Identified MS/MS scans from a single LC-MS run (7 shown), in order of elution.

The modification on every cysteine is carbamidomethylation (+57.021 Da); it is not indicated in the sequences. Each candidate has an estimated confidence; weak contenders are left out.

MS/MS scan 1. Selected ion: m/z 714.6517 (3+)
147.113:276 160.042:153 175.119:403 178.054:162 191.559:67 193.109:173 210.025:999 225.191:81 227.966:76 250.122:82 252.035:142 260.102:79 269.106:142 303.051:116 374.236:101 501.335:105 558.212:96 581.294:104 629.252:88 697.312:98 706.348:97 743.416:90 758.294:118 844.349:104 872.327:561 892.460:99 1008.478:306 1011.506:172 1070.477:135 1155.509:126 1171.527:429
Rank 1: HMGMTAENVCTNETYQKK
Estimated probability: 0.90
Theoretical neutral mass: 2140.9340 Da | Matched intensity: 34% | Bond coverage: 8 of 17 | Observed mass: 2140.933 Da
Fragment annotation:
147.113: y1
1011.506: y8
1171.527: y9
269.106: b2
558.212: b5
629.252: b6
758.294: b7
872.327: b8
892.460: y7-H2O

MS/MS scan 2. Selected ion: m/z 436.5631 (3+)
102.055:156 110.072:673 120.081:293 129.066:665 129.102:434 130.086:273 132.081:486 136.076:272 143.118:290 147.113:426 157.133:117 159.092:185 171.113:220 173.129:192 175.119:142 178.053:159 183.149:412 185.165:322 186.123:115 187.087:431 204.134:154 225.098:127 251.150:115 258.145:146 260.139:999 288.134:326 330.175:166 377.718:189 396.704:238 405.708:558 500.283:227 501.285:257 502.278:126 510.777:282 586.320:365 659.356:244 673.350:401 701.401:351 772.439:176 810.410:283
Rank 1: TWPLHSPNVEK
Estimated probability: 0.99
Theoretical neutral mass: 1306.6670 Da | Matched intensity: 50% | Bond coverage: 5 of 10 | Observed mass: 1306.667 Da
Fragment annotation:
147.113: y1
586.320: y5
673.350: y6
810.410: y7
405.708: y7++
510.777: y9++
288.134: b2
129.102: y1-H2O
130.086: y1-NH3
258.145: y2-H2O
396.704: y7-H2O++
260.139: a2
225.098: internal HS
251.150: internal LH
102.055: immonium E
110.072: immonium H
159.092: immonium W

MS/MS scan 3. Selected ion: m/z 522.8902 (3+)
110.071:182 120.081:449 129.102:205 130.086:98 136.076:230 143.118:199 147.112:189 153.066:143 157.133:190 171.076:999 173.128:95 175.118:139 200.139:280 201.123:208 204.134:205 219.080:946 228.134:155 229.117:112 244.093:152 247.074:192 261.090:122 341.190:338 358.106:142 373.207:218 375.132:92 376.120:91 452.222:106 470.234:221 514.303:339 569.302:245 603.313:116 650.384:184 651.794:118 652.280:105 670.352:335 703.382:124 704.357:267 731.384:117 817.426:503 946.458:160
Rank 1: DMQDMEFTVEHGK
Estimated probability: 0.99
Theoretical neutral mass: 1565.6490 Da | Matched intensity: 60% | Bond coverage: 10 of 12 | Observed mass: 1565.649 Da
Fragment annotation:
147.112: y1
204.134: y2
341.190: y3
470.234: y4
569.302: y5
670.352: y6
817.426: y7
946.458: y8
247.074: b2
375.132: b3
129.102: y1-H2O
130.086: y1-NH3
452.222: y4-H2O
651.794: y11-H2O++
652.280: y11-NH3++
358.106: b3-NH3
219.080: a2
173.128: internal TV-CO
201.123: internal TV
229.117: internal VE
244.093: internal QD
261.090: internal ME
376.120: internal DME
110.071: immonium H
120.081: immonium F

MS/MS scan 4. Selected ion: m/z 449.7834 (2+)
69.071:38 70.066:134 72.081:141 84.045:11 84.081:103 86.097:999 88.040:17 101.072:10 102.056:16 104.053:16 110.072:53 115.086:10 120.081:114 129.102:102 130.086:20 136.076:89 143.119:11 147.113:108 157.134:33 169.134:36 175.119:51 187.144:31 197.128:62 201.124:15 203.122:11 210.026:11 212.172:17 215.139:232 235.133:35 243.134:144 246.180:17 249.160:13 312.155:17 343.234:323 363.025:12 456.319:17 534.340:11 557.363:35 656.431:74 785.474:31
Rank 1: IEVTIPVK
Estimated probability: 0.99
Theoretical neutral mass: 897.5535 Da | Matched intensity: 81% | Bond coverage: 7 of 7 | Observed mass: 897.552 Da
Fragment annotation:
147.113: y1
246.180: y2
343.234: y3
456.319: y4
557.363: y5
656.431: y6
785.474: y7
243.134: b2
129.102: y1-H2O
130.086: y1-NH3
215.139: a2
169.134: internal PV-CO
197.128: internal PV
201.124: internal VT
70.066: immonium P
72.081: immonium V
84.045: immonium E-H2O
84.081: immonium K-NH3
86.097: immonium L/I
102.056: immonium E

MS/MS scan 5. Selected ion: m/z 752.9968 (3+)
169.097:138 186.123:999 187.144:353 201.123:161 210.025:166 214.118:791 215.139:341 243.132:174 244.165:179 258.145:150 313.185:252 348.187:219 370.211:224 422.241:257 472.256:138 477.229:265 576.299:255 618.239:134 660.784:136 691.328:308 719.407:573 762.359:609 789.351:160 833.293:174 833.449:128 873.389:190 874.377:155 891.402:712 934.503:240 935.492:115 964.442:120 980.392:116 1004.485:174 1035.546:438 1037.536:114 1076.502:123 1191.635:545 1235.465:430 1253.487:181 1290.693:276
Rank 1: YDTMHGQFDGTIEADVENSK
Estimated probability: 0.90
Theoretical neutral mass: 2255.9641 Da | Matched intensity: 33% | Bond coverage: 8 of 19 | Observed mass: 2255.969 Da
Fragment annotation:
348.187: y3
477.229: y4
576.299: y5
691.328: y6
762.359: y7
891.402: y8
1004.485: y9
980.392: b8
1253.487: b11
873.389: y8-H2O
874.377: y8-NH3
1235.465: b11-H2O
618.239: b11-H2O++

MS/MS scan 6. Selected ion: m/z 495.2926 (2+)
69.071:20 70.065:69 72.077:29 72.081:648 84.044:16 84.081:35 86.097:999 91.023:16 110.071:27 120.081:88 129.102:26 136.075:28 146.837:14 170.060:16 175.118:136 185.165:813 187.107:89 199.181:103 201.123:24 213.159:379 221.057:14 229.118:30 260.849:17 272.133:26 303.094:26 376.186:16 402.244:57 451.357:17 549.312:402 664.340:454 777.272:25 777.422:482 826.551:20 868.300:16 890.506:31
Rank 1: VLIDFLNR
Estimated probability: 0.99
Theoretical neutral mass: 988.5706 Da | Matched intensity: 88% | Bond coverage: 6 of 7 | Observed mass: 988.571 Da
Fragment annotation:
175.118: y1
402.244: y3
549.312: y4
664.340: y5
777.422: y6
890.506: y7
213.159: b2
272.133: y2-NH3
185.165: a2
201.123: internal ID-CO
229.118: internal ID
376.186: internal IDF
72.081: immonium V
86.097: immonium L/I
120.081: immonium F

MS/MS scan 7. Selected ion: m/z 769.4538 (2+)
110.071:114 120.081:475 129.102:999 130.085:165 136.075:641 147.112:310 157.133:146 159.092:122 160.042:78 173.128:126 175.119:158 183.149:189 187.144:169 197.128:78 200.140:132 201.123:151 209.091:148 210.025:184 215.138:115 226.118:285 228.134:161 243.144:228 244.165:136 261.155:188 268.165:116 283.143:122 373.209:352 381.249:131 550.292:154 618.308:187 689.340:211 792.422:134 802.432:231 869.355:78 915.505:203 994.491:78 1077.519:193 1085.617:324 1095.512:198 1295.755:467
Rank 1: KNPLGLIIALDENK
Estimated probability: 0.99
Theoretical neutral mass: 1536.8875 Da | Matched intensity: 47% | Bond coverage: 8 of 13 | Observed mass: 1536.893 Da
Fragment annotation:
147.112: y1
261.155: y2
618.308: y5
689.340: y6
802.432: y7
915.505: y8
1085.617: y10
1295.755: y12
243.144: b2
129.102: y1-H2O
130.085: y1-NH3
226.118: b2-NH3
268.165: internal PLG
381.249: internal PLGL

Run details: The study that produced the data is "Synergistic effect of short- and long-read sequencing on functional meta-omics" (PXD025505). The study compares short-read, long-read and hybrid metagenomic assemblies for gene and protein prediction. For one human fecal sample from a healthy volunteer, metatranscriptomic and metaproteomic data were used to check the metagenome-based protein predictions. The single metaproteomic run is searched against the predicted protein databases. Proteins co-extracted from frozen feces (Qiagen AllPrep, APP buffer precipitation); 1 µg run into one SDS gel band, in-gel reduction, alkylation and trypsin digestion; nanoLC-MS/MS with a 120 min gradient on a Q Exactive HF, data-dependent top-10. Peptides were generated by digestion with trypsin. The measurements were made on Q Exactive HF.